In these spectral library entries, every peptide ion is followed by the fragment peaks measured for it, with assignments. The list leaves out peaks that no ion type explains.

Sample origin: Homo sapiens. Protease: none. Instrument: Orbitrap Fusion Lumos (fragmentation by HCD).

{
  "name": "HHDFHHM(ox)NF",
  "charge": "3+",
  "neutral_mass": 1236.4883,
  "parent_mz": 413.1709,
  "mz": [110.072, 120.081, 166.086, 275.125, 337.642, 390.151, 406.173, 479.691, 537.223, 646.283, 674.281],
  "intensity": [0.728, 1.000, 0.174, 0.153, 0.075, 0.073, 0.153, 0.080, 0.148, 0.074, 0.210],
  "annotation": ["immonium H", "immonium F", "y1", "b2", "b5^2+", "b3", "b6^2+", "b7^2+", "b4", "a5", "b5"]
}
Match probability: 99%

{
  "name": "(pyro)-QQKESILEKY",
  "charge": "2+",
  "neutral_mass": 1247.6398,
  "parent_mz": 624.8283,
  "mz": [136.076, 182.081, 240.098, 310.176, 351.167, 439.218, 479.226, 497.237, 552.304, 615.822, 616.320, 669.359, 679.337, 697.354, 735.401, 752.415, 810.440, 881.459, 921.475, 939.478],
  "intensity": [1.000, 0.514, 0.251, 0.744, 0.189, 0.215, 0.324, 0.792, 0.282, 0.396, 0.407, 0.182, 0.181, 0.475, 0.174, 0.331, 0.191, 0.224, 0.249, 0.392],
  "annotation": ["immonium Y", "y1", "b2", "y2", "b3-17", "y3", "b4-18", "b4", "y4", "parent-18^2+", "parent-17^2+", "a6", "b6-18", "b6", "y6-17", "y6", "b7", "y7", "b8-18", "b8"]
}
Match probability: 99%

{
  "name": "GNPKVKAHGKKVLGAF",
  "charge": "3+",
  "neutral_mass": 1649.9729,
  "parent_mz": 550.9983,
  "mz": [110.071, 120.081, 155.045, 166.086, 172.072, 237.123, 325.223, 416.743, 478.786, 493.977, 524.356, 531.991, 544.995, 545.324, 545.658, 578.354, 627.887, 661.416, 679.425, 691.935, 707.936, 740.462, 743.455, 819.508],
  "intensity": [0.057, 0.181, 0.132, 0.367, 0.187, 0.074, 0.050, 0.046, 0.071, 1.000, 0.040, 0.052, 0.060, 0.068, 0.098, 0.063, 0.262, 0.043, 0.093, 0.219, 0.069, 0.607, 0.185, 0.138],
  "annotation": ["immonium H", "immonium F", "b2-17", "y1", "b2", "y2", "internal PKV", "b8^2+", "y9^2+", "y14^3+", "internal PKVKA", "y15^3+", "parent-18^3+", "parent-17^3+", "parent-17^3+ isotope", "y11^2+", "y12^2+", "internal PKVKAH", "b13^2+", "y13^2+", "b14^2+", "y14^2+", "b15^2+", "y8"]
}
Match probability: 99%

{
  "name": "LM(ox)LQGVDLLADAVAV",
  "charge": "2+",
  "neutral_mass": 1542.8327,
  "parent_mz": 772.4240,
  "mz": [171.113, 189.123, 258.109, 261.126, 300.155, 342.202, 357.176, 374.214, 413.240, 502.270, 658.360, 822.466, 886.470, 999.548, 1185.617, 1238.640, 1256.654],
  "intensity": [0.183, 0.313, 0.166, 0.292, 0.198, 0.156, 0.133, 0.088, 0.124, 0.164, 0.618, 0.114, 1.000, 0.246, 0.203, 0.136, 0.202],
  "annotation": ["y2-18", "y2", "internal ADA", "b2", "internal LAD", "internal DLL", "internal ADAV", "b3", "internal DLLA", "b4", "b6", "b8-64", "b8", "b9", "b11", "b12-18", "b12"]
}
Match probability: 99%